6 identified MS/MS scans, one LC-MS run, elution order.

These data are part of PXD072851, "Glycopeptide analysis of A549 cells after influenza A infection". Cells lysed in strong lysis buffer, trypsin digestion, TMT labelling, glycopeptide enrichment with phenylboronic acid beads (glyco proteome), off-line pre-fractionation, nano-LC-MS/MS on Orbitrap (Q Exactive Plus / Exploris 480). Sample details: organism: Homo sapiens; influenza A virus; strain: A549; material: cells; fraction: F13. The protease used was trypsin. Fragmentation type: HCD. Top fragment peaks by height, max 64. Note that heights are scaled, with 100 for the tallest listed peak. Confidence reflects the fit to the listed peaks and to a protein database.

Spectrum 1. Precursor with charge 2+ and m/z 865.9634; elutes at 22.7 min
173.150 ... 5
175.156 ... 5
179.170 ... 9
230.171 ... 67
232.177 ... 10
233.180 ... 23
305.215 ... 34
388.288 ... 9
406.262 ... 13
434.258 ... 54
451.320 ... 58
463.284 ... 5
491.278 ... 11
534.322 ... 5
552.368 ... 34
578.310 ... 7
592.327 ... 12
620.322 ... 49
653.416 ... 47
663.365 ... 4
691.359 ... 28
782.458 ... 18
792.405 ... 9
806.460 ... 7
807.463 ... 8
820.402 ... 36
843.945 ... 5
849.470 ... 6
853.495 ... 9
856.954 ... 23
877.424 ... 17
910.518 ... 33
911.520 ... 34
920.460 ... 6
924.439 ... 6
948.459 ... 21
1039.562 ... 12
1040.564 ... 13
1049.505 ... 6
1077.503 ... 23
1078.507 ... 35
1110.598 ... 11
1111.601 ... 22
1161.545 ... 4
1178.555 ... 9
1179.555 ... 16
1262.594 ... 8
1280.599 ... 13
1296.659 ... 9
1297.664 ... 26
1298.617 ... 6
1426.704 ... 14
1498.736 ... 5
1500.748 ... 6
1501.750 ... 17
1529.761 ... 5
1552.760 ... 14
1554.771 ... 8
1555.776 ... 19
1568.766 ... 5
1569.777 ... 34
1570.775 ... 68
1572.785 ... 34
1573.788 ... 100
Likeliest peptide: (tmtpro)-EGEAEGAETTK(tmtpro) via the M+1 peak
Estimated confidence: very high, 99%
Lower-ranked matches: none
Modified residues: a TMTpro tag on the N-terminus and a TMTpro tag on K11
Molecular formula: C60[13C]14H122N14[15N]4O28
Calculated monoisotopic mass: 1728.9027 Da
Protein: Serine/threonine-protein kinase Chk2 (CHEK2, O96017)
Ions assigned: tag ion at 305.215, a1 at 406.262, b1 at 434.258, y1 at 451.320, a2 at 463.284, b2 at 491.278, y2 at 552.368, a3 at 592.327, b3 at 620.322, y3 at 653.416, a4 at 663.365, b4 at 691.359, y4 at 782.458, a5 at 792.405, b5 at 820.402, y5 at 853.495, precursor-NH3 2+ at 856.954, b6 at 877.424, y6 at 910.518, y6 13C at 911.520, a7 at 920.460, b7 at 948.459, y7 at 1039.562, y7 13C at 1040.564, a8 at 1049.505, b8 at 1077.503, b8 13C at 1078.507, y8 at 1110.598, y8 13C at 1111.601, b9 at 1178.555, b9 13C at 1179.555, y10 at 1296.659, y10 13C at 1297.664

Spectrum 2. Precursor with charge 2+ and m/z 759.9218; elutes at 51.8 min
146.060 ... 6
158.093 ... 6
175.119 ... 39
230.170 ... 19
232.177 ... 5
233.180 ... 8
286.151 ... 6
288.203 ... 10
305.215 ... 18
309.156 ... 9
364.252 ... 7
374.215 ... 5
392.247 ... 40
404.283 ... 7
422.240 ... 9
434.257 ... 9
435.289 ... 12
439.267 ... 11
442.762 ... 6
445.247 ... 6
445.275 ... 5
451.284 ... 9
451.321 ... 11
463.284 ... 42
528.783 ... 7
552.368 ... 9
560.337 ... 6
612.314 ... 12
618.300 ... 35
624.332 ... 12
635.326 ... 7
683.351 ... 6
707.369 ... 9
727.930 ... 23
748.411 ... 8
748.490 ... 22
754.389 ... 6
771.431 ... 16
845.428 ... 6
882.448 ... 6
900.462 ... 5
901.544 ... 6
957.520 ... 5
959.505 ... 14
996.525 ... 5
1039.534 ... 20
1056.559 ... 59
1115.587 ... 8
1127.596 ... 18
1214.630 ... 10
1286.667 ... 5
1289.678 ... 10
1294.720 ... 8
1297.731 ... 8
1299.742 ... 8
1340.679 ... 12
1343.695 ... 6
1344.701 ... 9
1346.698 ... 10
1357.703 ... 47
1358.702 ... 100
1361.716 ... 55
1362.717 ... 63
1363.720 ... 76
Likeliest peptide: (tmtpro)-SAPPNLW(kyn)AAQR
Estimated confidence: high, 90%
Lower-ranked matches: none
Modified residues: a TMTpro tag on the N-terminus and oxidation to kynurenine on W7
Molecular formula: C61[13C]7H108N18[15N]2O19
Calculated monoisotopic mass: 1517.8275 Da
Protein: Bcl2-associated agonist of cell death (BAD, Q92934)
Ions assigned: y1-NH3 at 158.093, y1 at 175.119, y2-NH3 at 286.151, tag ion at 305.215, internal-PPN at 309.156, a1 at 364.252, y3 at 374.215, b1 at 392.247, internal-PPNL at 422.240, a2 at 435.289, y4 at 445.247, b2-H2O at 445.275, b2 at 463.284, y9 2+ at 528.783, b3 at 560.337, internal-PPNLW(kyn) at 612.314, y5-NH3 at 618.300, y5 at 635.326, internal-PPNLW(kyn)A at 683.351, y6 at 748.411, b5 at 771.431, y7-NH3 at 845.428, y8 at 959.505, y9-NH3 at 1039.534, y9 at 1056.559, y10 at 1127.596

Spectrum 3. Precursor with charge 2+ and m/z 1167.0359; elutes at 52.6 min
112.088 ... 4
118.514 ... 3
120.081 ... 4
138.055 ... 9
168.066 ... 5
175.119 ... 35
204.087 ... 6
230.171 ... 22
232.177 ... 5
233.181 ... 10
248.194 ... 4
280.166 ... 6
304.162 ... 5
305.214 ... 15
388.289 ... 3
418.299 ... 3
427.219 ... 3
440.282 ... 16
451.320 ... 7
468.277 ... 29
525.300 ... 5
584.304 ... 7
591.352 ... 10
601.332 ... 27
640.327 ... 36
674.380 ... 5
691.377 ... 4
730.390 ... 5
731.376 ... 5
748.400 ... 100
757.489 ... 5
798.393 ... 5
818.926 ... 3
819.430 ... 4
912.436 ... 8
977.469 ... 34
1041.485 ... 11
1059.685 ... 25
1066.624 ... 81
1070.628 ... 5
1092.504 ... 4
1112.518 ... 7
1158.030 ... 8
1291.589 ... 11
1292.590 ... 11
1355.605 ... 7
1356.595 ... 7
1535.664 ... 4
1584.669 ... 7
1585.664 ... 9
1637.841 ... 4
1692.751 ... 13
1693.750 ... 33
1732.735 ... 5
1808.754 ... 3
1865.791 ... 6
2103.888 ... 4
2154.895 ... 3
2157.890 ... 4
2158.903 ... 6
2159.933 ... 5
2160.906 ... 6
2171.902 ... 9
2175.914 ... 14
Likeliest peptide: (tmtpro)-YGDGTNEAQ(deam)DNDFPTVER
Estimated confidence: high, 95%
Lower-ranked matches: none
Modified residues: a TMTpro tag on the N-terminus and deamidation on Q9
Molecular formula: C92[13C]7H146N24[15N]2O39
Calculated monoisotopic mass: 2332.0416 Da
Protein: Up-regulator of cell proliferation (URGCP, Q8TCY9)
Ions assigned: imm(R-NH3) at 112.088, imm(F) at 120.081, y1 at 175.119, y2 at 304.162, tag ion at 305.214, internal-PTVE at 427.219, a1 at 440.282, b1 at 468.277, b2 at 525.300, y5-NH3 at 584.304, y5 at 601.332, b3 at 640.327, y6-H2O at 730.390, y6-NH3 at 731.376, y6 at 748.400, b5 at 798.393, b6 at 912.436, y8 at 977.469, b7 at 1041.485, y9 at 1092.504, b8 at 1112.518, precursor-H2O 2+ at 1158.030, y11 at 1292.590, b10 at 1356.595, y13 at 1535.664, b12 at 1585.664, y15 at 1693.750, b13 at 1732.735, y16 at 1808.754, y17 at 1865.791

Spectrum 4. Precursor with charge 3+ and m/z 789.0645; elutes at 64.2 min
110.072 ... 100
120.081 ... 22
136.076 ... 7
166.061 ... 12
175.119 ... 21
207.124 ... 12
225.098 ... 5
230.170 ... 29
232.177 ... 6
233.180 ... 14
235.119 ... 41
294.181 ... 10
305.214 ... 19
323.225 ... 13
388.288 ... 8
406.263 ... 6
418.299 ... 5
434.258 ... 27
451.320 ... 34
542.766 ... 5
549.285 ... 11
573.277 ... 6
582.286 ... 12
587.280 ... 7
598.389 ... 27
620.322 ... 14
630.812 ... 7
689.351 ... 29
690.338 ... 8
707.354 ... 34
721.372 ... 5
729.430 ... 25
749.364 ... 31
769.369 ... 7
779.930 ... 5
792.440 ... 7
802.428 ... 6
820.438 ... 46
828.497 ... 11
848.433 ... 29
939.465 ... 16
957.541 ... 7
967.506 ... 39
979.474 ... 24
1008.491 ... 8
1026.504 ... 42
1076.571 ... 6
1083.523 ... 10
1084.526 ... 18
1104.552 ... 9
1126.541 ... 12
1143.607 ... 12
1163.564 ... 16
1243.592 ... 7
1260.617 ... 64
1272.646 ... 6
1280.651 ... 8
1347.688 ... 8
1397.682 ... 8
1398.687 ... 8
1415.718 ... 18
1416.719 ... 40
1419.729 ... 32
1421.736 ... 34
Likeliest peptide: (tmtpro)-EDGTIFHPHSGLC(cam)LSAYR via the M+1 peak
Estimated confidence: very high, 99%
Lower-ranked matches: none
Modified residues: a TMTpro tag on the N-terminus and carbamidomethylation on C13
Molecular formula: C98[13C]7H159N27[15N]2O31S
Calculated monoisotopic mass: 2363.1653 Da
Protein: Polypeptide N-acetylgalactosaminyltransferase 4 (GALNT4, Q8N4A0)
Ions assigned: imm(H) at 110.072, imm(F) at 120.081, imm(Y) at 136.076, y1 at 175.119, internal-HP-CO at 207.124, internal-HS at 225.098, internal-HP at 235.119, tag ion at 305.214, a1 at 406.263, b1 at 434.258, b2 at 549.285, y10-H2O 2+ at 573.277, y10 2+ at 582.286, y11 2+ at 630.812, y12-H2O 2+ at 690.338, b4 at 707.354, y6 at 769.369, a5 at 792.440, b5-H2O at 802.428, b5 at 820.438, y8 at 939.465, b6 at 967.506, y9-H2O at 1008.491, y9 at 1026.504, y10 at 1163.564, y11-NH3 at 1243.592, y11 at 1260.617, y12 at 1397.682, y12 13C at 1398.687

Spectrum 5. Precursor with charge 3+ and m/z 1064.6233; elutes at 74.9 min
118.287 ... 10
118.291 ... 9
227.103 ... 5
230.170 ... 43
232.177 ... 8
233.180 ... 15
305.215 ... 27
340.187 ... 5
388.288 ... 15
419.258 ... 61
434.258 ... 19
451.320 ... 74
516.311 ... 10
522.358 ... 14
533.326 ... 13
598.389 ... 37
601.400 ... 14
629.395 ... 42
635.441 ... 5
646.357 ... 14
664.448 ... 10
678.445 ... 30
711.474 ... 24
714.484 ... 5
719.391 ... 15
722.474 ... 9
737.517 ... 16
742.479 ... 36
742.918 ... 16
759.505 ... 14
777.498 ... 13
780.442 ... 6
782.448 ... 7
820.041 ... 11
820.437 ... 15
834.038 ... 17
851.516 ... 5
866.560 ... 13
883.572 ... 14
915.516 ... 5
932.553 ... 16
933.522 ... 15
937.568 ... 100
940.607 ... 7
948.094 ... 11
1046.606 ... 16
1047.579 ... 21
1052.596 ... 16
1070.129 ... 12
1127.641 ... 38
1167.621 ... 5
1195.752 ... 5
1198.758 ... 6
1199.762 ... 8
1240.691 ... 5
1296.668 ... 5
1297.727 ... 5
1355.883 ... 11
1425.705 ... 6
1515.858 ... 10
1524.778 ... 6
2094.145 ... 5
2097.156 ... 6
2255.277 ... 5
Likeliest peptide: (tmtpro)-K(tmtpro)EGK(tmtpro)PTIVEEDDPELFK(tmtpro) via the M+1 peak
Estimated confidence: very high, 99%
Lower-ranked matches: none
Modified residues: a TMTpro tag on the N-terminus, a TMTpro tag on K1, a TMTpro tag on K4 and a TMTpro tag on K17
Molecular formula: C120[13C]28H240N24[15N]8O43
Calculated monoisotopic mass: 3189.8279 Da
Protein: DnaJ homolog subfamily C member 8 (DNAJC8, O75937)
Ions assigned: internal-PE at 227.103, tag ion at 305.215, internal-PEL at 340.187, y1 at 451.320, y2 at 598.389, b4 2+ at 678.445, y3 at 711.474, b1 at 737.517, b6 2+ at 777.498, b7 2+ at 834.038, b2 at 866.560, b8 2+ at 883.572, y5 at 937.568, b9 2+ at 948.094, y6 at 1052.596, b11 2+ at 1070.129, b12 2+ at 1127.641, y7 at 1167.621, b14 2+ at 1240.691, y8 at 1296.668, b4 at 1355.883, y9 at 1425.705, y10 at 1524.778

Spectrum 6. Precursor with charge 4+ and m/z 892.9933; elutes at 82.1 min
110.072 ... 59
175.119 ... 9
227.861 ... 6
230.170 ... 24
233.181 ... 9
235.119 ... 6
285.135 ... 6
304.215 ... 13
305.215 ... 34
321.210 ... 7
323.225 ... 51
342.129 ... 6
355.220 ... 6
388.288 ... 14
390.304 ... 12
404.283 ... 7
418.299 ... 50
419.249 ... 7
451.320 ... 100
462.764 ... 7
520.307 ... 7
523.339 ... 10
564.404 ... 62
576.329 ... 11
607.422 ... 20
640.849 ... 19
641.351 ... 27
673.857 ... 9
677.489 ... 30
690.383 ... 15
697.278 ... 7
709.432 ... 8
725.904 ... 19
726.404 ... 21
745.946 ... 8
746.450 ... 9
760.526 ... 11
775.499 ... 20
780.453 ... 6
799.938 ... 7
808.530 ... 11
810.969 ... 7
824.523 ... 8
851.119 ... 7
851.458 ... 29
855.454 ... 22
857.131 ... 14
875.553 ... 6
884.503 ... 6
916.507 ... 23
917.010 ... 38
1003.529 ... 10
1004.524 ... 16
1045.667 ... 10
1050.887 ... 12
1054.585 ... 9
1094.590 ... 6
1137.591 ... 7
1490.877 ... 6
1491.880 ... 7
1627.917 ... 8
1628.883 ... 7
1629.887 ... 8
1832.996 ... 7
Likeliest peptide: (tmtpro)-LPGHAGSINEVAFHPDEPIIISASSDK(tmtpro)R via the M+3 peak
Estimated confidence: very high, 99%
Lower-ranked matches: none
Modified residues: a TMTpro tag on the N-terminus and a TMTpro tag on K27
Molecular formula: C146[13C]14H255N39[15N]4O48
Calculated monoisotopic mass: 3564.9186 Da
Protein: U5 small nuclear ribonucleoprotein 40 kDa protein (SNRNP40, Q96DI7)
Ions assigned: imm(H) at 110.072, y1 at 175.119, y2 2+ at 304.215, tag ion at 305.215, internal-PDE at 342.129, b4 2+ at 355.220, a1 at 390.304, b1 at 418.299, b6 2+ at 419.249, b7 2+ at 462.764, b9 2+ at 576.329, y2 at 607.422, b10 2+ at 640.849, b10 2+ 13C at 641.351, b11 2+ at 690.383, b4 at 709.432, b12 2+ at 725.904, b12 2+ 13C at 726.404, y11 2+ at 745.946, y11 2+ 13C at 746.450, y7 at 1054.585, y11 at 1490.877, y11 13C at 1491.880